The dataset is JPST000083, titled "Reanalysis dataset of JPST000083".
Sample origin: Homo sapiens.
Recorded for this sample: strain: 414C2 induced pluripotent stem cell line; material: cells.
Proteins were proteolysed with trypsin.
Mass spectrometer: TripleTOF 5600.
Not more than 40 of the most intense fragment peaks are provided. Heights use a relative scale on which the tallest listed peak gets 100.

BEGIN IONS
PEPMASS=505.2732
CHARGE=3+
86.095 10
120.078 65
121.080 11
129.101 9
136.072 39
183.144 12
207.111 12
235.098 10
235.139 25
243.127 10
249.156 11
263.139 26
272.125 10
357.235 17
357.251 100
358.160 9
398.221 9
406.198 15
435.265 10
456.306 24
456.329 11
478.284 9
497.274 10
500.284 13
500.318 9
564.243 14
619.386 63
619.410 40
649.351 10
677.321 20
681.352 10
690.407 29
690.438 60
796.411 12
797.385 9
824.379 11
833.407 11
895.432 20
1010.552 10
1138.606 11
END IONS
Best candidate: VYLEDGFAYVPLK
Confidence in the match: fairly confident, 90%
Other contenders: none
Modified residues: none; Calculated monoisotopic mass: 1512.7864 Da; Error: +7.5 ppm; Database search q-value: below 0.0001; Observed mass: 1512.798 Da
Matched peaks: 86.095 (imm. L/I), 120.078 (imm. F), 121.080 (imm. F iso1), 129.101 (y1-H2O+), 235.139 (a2+), 263.139 (b2+), 357.251 (y3+), 358.160 (LED internal), 406.198 (YLE internal), 619.386 (y5+), 677.321 (b6+), 690.407 (y6+), 824.379 (b7+), 895.432 (b8+)